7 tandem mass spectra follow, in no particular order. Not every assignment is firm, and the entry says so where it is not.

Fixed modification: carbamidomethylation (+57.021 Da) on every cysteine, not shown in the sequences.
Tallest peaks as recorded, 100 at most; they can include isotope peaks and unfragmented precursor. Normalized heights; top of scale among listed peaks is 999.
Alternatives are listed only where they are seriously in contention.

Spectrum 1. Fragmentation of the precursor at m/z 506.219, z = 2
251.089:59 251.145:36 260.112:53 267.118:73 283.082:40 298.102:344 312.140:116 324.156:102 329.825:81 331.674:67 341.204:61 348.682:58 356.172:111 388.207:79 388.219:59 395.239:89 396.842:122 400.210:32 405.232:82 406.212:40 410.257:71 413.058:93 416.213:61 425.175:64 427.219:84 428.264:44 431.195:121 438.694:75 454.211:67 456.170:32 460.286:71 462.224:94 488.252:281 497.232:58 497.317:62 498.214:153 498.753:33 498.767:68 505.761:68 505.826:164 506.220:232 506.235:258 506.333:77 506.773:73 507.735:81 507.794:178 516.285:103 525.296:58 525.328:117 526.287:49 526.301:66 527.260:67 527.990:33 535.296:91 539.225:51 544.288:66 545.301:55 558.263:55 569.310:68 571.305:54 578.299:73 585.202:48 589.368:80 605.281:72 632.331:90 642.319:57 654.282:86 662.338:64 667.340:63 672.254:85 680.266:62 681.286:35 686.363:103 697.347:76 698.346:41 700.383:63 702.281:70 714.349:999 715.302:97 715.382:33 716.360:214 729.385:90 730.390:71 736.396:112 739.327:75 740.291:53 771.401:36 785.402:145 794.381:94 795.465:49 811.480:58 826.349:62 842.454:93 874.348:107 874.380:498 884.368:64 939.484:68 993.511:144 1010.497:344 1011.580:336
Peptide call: HCPEESPR
Reliability: fair, 75%
Competing matches: none
Peak labels:
714.349	y6
874.380	y7
298.102	b2
488.252	y4
506.220	p++

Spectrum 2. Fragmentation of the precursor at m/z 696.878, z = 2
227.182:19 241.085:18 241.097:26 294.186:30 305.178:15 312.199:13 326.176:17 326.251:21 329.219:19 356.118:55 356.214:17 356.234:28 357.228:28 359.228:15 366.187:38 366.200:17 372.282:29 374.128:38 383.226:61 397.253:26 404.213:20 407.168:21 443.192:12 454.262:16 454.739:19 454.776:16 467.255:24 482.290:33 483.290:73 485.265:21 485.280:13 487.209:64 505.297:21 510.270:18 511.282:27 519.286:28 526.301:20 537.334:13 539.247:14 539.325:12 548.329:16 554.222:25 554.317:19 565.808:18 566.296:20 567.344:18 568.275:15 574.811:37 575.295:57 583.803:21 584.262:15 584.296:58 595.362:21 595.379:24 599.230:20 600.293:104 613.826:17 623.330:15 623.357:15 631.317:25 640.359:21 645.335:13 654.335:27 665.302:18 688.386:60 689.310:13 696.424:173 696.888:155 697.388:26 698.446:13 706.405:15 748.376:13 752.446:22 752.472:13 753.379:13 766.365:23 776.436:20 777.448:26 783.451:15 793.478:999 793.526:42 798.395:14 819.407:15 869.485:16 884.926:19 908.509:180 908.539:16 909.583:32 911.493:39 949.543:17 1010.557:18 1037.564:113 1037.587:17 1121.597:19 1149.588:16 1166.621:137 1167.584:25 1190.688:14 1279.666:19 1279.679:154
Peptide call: LLEEDPTLVHAR
Reliability: firm, 99%
Competing matches: none
Formula: C61H101N17O20; Calculated monoisotopic mass: 1391.7409 Da; Backbone bonds with an ion: 8 of 11; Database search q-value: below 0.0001; Protein match: Serine/threonine-protein kinase VIK (VIK, Q9XI87)
Peak labels:
793.478	y7
908.509	y8
696.888	p++
1037.564	y9
600.293	b5
487.209	internal LEED
575.295	y10-NH3++
911.493	b8
366.187	y3-NH3
482.290	y4
519.286	y9++
697.388	p++ 13C
467.255	b4-H2O
583.803	y10++
595.362	y5
485.265	b4
776.436	y7-NH3
1279.666	y11
227.182	b2
510.270	y9-H2O++
1010.557	b9
356.214	b3
798.395	b7

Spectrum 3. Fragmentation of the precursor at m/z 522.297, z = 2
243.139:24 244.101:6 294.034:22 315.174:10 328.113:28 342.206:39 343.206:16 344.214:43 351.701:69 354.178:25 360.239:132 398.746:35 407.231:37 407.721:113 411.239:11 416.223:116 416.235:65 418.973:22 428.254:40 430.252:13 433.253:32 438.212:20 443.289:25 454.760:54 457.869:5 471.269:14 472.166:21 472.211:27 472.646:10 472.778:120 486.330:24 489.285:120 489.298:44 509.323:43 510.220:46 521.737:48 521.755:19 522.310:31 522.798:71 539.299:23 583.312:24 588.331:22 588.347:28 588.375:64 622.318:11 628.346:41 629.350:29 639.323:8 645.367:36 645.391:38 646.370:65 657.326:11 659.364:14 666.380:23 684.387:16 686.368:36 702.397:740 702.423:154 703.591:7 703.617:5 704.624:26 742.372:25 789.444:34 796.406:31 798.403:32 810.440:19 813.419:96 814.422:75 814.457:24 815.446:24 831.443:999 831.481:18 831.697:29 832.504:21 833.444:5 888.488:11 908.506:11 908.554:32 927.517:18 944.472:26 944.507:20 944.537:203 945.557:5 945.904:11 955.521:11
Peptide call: VLEGGVEGKR
Reliability: firm, 99%
Competing matches: none
Formula: C44H78N14O15; Calculated monoisotopic mass: 1042.5771 Da; Backbone bonds with an ion: 7 of 9; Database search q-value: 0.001
Peak labels:
831.443	y8
702.397	y7
360.239	y3
489.285	y4
416.223	y8++
813.419	y8-H2O
814.422	y8-H2O 13C
351.701	y7++
628.346	y6-NH3
342.206	b3
645.367	y6
629.350	y6-NH3 13C
588.347	y5
944.507	y9
343.206	b3 13C
684.387	y7-H2O
471.269	y4-H2O

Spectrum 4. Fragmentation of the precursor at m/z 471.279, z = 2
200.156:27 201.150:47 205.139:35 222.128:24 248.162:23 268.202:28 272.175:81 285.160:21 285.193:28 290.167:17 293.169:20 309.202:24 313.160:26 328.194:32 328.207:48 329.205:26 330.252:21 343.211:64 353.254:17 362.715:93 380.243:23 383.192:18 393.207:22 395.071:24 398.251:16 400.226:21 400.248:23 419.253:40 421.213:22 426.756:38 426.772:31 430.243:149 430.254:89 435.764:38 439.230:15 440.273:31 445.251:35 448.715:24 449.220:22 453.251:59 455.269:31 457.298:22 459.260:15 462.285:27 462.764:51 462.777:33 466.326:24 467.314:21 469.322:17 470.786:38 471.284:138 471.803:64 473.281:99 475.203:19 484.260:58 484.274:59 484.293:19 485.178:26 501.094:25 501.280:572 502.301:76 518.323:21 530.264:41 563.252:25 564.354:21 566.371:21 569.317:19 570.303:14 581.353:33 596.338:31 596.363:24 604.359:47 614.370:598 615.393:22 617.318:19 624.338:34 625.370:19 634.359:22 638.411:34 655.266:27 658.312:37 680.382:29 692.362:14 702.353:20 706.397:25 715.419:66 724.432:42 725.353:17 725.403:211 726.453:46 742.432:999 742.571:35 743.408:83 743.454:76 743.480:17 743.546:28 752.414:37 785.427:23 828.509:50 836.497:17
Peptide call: AKQIASAPR
Reliability: firm, 99%
Competing matches: none
Formula: C40H72N14O12; Calculated monoisotopic mass: 940.5454 Da; Backbone bonds with an ion: 7 of 8; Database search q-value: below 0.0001; Protein match: Photosystem I iron-sulfur center (psaC, P62090)
Peak labels:
742.432	y7
614.370	y6
501.280	y5
725.403	y7-NH3
430.243	y4
471.284	p++
362.715	y7-H2O++
272.175	y2
343.211	y3
484.260	y5-NH3
462.764	p-NH3++
426.756	y8-H2O++
435.764	y8++
581.353	b6-H2O
328.194	b3
462.285	p-H2O++
596.363	y6-H2O

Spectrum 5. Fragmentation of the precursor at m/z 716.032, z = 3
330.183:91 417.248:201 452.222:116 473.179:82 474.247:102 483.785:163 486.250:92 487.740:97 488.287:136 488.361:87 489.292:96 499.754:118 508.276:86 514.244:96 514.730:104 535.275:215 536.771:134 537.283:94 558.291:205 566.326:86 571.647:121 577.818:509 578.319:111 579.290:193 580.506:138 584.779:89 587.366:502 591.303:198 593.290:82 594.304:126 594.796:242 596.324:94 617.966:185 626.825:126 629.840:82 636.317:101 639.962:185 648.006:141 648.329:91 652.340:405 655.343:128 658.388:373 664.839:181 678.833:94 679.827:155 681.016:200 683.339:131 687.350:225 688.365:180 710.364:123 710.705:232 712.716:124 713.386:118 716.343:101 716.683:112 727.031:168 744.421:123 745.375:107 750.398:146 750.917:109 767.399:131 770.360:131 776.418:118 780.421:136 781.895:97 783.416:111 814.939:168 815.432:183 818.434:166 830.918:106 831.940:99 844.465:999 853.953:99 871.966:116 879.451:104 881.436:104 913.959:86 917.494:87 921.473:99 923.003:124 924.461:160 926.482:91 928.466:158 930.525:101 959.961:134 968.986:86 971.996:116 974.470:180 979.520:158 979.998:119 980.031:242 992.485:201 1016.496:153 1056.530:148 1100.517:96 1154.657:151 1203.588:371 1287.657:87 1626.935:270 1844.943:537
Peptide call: STLSMQKTDPNVADAVAELR
Reliability: firm, 99%
Competing matches: none
Formula: C89H152N26O33S; Calculated monoisotopic mass: 2145.0736 Da; Backbone bonds with an ion: 12 of 19; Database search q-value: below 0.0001
Peak labels:
844.465	y8
1844.943	y17
577.818	y11++
587.366	y5
658.388	y6
1203.588	b11
687.350	b13++
417.248	y3
992.485	b9
974.470	b9-H2O
979.520	y18++
488.287	y4
626.825	y12-NH3++
710.364	p-NH3+++
776.418	b7
578.319	y11++ 13C
879.451	y16++
487.740	b9-H2O++
678.833	b13-NH3++
913.959	y17-H2O++
593.290	b11-H2O++

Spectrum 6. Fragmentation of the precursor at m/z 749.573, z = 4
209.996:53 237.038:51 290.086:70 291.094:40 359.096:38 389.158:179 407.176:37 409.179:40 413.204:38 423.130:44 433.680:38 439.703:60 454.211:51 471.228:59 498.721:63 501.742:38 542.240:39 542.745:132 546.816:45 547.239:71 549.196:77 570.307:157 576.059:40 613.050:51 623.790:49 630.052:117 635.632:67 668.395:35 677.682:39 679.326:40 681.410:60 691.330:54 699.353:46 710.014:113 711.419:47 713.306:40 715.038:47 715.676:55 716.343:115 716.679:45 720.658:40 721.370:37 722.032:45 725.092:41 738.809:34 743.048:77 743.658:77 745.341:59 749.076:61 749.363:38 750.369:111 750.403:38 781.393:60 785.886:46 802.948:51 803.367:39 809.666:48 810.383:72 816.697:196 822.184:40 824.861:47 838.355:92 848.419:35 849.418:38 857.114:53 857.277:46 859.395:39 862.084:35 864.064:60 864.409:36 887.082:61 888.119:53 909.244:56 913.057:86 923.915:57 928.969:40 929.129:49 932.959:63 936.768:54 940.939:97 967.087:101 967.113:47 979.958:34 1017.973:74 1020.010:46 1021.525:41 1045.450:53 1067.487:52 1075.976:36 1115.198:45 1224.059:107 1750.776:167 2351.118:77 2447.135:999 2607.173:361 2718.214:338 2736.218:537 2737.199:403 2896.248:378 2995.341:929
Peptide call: VCECPTVDGVQFKGDGYSHCEPSGPGR
Reliability: good, 90%
Competing matches: none
Formula: C124H187N37O44S3; Calculated monoisotopic mass: 2994.2695 Da; Backbone bonds with an ion: 10 of 26; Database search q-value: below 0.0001
Peak labels:
2447.135	y23
2736.218	y25
2737.199	y25 13C
2896.248	y26
2607.173	y24
2718.214	y25-H2O
389.158	b3
1750.776	y16
570.307	y6
1017.973	y19++
498.721	y9++
699.353	y7
542.240	y10++

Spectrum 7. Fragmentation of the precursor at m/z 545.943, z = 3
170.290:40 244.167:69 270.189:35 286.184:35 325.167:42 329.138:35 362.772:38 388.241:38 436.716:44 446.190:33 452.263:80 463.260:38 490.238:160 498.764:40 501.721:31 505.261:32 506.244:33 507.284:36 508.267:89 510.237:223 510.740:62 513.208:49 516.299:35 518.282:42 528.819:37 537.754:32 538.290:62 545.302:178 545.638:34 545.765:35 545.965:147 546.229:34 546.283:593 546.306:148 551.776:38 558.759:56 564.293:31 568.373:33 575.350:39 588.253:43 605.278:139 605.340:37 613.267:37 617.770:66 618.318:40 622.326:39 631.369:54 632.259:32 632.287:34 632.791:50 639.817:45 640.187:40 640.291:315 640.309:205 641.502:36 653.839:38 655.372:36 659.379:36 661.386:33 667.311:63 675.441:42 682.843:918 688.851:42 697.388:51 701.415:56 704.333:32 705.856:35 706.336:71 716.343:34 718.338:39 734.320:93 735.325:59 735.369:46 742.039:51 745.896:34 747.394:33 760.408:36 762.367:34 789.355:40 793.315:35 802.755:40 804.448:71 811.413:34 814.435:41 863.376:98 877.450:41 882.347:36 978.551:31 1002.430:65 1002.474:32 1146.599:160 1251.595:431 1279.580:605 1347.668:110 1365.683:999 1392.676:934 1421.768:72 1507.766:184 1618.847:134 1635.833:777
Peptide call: RAFDDEERPYLPK
Reliability: firm, 99%
Competing matches: none
Formula: C73H110N20O23; Calculated monoisotopic mass: 1634.8053 Da; Backbone bonds with an ion: 8 of 12; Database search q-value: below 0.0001
Peak labels:
1392.676	b11
1635.833	p
1279.580	b10
1251.595	a10
640.291	b10++
510.237	b8++
490.238	b4
1146.599	y9
605.278	b5
863.376	b7
734.320	b6
244.167	y2
1002.430	b8-NH3
510.740	b8++ 13C
735.325	b6 13C
558.759	b9++
588.253	b5-NH3
507.284	y8-H2O++
501.721	b8-NH3++

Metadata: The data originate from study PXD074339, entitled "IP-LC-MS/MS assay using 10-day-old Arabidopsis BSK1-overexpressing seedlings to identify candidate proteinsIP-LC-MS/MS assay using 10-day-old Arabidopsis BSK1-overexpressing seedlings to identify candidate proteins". In terms of species, the sample is from Arabidopsis thaliana. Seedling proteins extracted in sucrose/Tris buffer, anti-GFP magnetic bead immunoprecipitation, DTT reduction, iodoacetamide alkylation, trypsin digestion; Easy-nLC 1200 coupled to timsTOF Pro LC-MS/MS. For digestion, trypsin was used. Acquisition: CID on timsTOF Pro.